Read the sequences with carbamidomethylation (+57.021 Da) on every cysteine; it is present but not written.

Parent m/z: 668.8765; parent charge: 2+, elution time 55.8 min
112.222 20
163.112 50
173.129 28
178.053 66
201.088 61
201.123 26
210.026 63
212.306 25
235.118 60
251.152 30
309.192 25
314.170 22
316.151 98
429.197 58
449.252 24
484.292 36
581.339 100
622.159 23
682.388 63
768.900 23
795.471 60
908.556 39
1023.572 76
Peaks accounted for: 484.292 (y4), 581.339 (y5 +P), 682.388 (y6 +T), 795.471 (y7 +L), 908.556 (y8 +L), 1023.572 (y9 +D), 201.088 (b2 +[+42.0106]-AS), 314.170 (b3 +L), 429.197 (b4 +D), 173.129 (int. SL-CO), 201.123 (int. SL), 235.118 (int. PH), 251.152 (int. HL), 316.151 (int. SLD), 449.252 (int. LTPH)
Top candidate: [+42.0106]-ASLDLLTPHLSK, probability 99%
Mass error: -1.0 ppm; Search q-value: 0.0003; Order taken from the database: A1-S2, H9-K12

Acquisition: Protein digestion was performed with trypsin. Instrument: Q Exactive, HCD.